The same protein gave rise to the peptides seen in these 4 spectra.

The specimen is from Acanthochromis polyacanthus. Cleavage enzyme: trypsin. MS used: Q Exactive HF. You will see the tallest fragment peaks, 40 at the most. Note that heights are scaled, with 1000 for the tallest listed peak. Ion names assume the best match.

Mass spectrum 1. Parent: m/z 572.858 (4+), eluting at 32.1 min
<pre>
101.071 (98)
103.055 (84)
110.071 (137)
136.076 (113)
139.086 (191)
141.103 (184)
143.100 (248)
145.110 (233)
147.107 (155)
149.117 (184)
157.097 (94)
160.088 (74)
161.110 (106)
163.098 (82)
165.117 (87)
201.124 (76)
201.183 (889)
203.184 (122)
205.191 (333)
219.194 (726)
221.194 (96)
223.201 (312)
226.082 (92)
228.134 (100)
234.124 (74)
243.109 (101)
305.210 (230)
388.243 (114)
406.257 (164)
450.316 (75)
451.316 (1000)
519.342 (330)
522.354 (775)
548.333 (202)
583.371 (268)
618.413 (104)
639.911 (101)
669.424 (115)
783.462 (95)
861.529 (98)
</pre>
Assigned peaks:
101.071	immonium Q
305.210	whole tag
406.257	b1
451.316	y1
519.342	b2
522.354	y2
583.371	b5^2+
618.413	b3
639.911	b6^2+
669.424	y3
783.462	y4
Proposed peptide: [+304.2054]-TLVK[+304.2054]DIVQNFAK[+304.2054] - firm, 99%

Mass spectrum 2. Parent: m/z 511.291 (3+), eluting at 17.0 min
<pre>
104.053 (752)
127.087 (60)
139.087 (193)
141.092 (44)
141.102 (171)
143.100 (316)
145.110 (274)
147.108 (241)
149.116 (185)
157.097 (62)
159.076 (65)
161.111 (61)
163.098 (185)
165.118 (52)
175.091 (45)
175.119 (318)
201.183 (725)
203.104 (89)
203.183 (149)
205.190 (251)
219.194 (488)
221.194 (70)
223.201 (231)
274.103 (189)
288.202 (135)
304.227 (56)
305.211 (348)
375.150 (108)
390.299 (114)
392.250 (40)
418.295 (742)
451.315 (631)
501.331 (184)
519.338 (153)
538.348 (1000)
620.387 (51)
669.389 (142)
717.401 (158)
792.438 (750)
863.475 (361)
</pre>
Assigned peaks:
104.053	immonium M
159.076	int TG
203.104	int TT
274.103	int TGD
305.211	whole tag
375.150	int TTGD
390.299	a1
418.295	b1
451.315	y1
501.331	b2-H2O
519.338	b2
538.348	y2
620.387	b3
669.389	y3
792.438	b5
863.475	b6
Proposed peptide: [+304.2054]-ITTGDAMSK[+304.2054] - firm, 99%

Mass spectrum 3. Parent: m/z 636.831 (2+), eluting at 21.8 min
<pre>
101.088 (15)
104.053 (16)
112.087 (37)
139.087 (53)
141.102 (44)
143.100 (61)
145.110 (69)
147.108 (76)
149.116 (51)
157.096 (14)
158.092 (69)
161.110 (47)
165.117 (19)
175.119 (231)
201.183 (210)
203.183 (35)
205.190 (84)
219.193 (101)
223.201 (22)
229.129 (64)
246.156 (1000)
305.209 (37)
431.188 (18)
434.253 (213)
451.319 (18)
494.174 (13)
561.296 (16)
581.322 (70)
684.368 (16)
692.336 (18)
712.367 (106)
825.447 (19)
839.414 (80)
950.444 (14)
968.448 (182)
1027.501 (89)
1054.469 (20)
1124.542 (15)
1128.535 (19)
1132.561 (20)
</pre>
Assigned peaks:
104.053	immonium M
112.087	immonium R-NH3
158.092	y1-NH3
175.119	y1
229.129	y2-NH3
246.156	y2
431.188	y4-NH3
434.253	b1
561.296	y5
581.322	b2
684.368	a3
692.336	y6
712.367	b3
825.447	b4
839.414	y7
1027.501	b6
Proposed peptide: [+304.2054]-EFMISDAR - firm, 99%

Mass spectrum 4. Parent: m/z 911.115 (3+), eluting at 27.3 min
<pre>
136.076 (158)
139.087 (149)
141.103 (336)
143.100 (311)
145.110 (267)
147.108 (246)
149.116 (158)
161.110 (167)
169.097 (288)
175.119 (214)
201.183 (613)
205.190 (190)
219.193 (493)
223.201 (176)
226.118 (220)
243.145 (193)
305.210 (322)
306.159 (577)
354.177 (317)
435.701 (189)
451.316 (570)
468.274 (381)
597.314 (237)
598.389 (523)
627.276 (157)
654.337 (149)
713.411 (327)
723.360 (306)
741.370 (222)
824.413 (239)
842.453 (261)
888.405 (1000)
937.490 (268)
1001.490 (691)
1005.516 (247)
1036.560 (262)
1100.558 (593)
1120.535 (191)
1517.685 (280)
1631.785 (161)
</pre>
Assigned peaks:
136.076	immonium Y
141.103	int PA-CO
169.097	int PA
226.118	int PAG
305.210	whole tag
354.177	int PAGQ
451.316	y1
468.274	b1
597.314	b2
598.389	y2
654.337	b3
713.411	y3
723.360	b4-H2O
741.370	b4
842.453	y4
888.405	b5
937.490	b6-CH4SO
1001.490	b6
1005.516	y5
1036.560	b7-CH4SO
1100.558	b7
1120.535	y6
1631.785	y12
Proposed peptide: [+304.2054]-YEGSM[+15.9949]IVPAGQGTDYEDFK[+304.2054] - firm, 99%

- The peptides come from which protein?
  Coactosin-like protein (A0A3Q1G764).

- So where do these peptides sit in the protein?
  YEGSMIVPAGQGTDYEDFK (31-49), ITTGDAMSK (64-72), TLVKDIVQNFAK (99-110), EFMISDAR (111-118).

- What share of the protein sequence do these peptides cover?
  They cover 48 of 142 residues (34%).